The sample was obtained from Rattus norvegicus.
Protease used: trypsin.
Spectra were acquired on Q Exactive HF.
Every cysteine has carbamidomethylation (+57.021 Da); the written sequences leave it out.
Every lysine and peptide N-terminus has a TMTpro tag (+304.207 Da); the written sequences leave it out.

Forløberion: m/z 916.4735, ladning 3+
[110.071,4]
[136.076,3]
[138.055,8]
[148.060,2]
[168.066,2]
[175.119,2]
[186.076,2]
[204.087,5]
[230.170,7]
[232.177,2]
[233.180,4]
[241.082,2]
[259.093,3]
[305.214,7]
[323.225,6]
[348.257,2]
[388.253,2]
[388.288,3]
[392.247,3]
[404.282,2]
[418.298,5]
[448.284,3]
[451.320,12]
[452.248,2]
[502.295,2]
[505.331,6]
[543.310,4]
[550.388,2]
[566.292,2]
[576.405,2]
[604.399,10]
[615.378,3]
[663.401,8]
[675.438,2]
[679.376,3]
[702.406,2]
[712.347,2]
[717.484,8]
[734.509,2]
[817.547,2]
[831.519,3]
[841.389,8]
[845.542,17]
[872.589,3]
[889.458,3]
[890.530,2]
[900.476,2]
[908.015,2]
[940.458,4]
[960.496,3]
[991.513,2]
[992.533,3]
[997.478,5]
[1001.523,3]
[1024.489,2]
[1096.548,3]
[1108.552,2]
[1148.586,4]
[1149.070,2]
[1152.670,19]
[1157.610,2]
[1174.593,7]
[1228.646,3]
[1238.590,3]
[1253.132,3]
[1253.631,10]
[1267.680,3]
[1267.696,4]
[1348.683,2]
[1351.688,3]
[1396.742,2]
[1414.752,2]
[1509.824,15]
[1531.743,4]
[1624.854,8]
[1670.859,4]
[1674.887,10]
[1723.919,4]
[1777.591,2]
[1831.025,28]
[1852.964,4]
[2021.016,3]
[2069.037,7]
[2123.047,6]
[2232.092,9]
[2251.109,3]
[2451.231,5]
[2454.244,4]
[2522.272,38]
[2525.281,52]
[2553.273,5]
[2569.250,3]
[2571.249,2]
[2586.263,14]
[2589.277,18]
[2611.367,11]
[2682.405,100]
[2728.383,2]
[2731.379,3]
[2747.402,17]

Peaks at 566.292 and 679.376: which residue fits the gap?
Gap: 113.084 | Match: leucine or isoleucine (L/I) | Residue mass: 113.084

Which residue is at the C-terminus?
Lysine (K)

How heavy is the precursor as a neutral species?
2746.399 Da, i.e. (m/z − 1.00728) × 3.

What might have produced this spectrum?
{"M(ox)NLSEEVDLEDYVARPDK": 0.99}

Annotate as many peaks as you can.
451.320 y1 +K, 663.401 y3 +PD, 890.530 y5 +AR, 1152.670 y7 +YV, 1267.696 y8 +D, 1396.742 y9 +E, 1509.824 y10 +L, 1624.854 y11 +D, 1723.919 y12 +V, 1852.964 y13 +E, 991.513 y14++ +E, 2069.037 y15 +S, 1148.586 y17++ +NL, 452.248 b1 +M(ox), 566.292 b2 +N, 679.376 b3 +L, 1024.489 b6 +SEE, 1238.590 b8 +VD, 502.295 b2-CH4SO, 615.378 b3-CH4SO, 702.406 b4-CH4SO, 960.496 b6-CH4SO, 1174.593 b8-CH4SO, 1531.743 b11-CH4SO, 2021.016 b15-CH4SO, 2747.402 precursor, 136.076 imm(Y), 305.214 tag ion

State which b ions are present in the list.
b1, b2, b3, b6 and b8.

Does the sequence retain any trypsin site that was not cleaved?
No missed cleavages.

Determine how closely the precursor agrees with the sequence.
The calculated m/z comes out at 916.4733, for an error of +0.2 ppm.